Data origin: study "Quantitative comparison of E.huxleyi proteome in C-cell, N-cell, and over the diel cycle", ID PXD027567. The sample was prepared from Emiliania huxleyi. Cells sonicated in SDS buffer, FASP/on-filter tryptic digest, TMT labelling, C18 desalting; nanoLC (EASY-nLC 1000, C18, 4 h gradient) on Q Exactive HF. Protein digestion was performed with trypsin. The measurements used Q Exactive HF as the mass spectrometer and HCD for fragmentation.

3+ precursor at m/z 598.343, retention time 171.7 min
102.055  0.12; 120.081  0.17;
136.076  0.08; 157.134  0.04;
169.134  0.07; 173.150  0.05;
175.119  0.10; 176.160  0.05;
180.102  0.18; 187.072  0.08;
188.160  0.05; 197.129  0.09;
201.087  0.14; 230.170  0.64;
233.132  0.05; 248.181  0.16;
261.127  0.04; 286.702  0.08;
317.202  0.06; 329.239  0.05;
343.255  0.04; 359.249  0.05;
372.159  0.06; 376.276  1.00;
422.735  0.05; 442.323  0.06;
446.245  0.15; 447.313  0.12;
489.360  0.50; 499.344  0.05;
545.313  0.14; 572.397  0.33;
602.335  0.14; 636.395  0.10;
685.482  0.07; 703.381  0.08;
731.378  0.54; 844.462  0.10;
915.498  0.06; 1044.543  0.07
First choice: [+229.1629]-SEVGEIAEIM[+15.9949]LK[+229.1629]
Estimated probability: 0.99
Alternative assignments: -
Calculated monoisotopic mass: 1792.0058 Da
Protein: Clp protease ATP binding subunit (clpC, Q4G3D0)
Species: Emiliania huxleyi
Order taken from the database: none
Ions assigned:
376.28	y1
230.17	tag ion
731.38	b5
489.36	y2
572.40	y3-CH4SO
446.25	b2
545.31	b3
602.34	b4
201.09	internal AE
102.06	immonium E
636.40	y3
844.46	b6
703.38	a5
187.07	internal GE
1044.54	b8
685.48	y4-CH4SO
915.50	b7
317.20	b1
359.25	y1-NH3
233.13	internal IM[+15.9949]-CO
261.13	internal IM[+15.9949]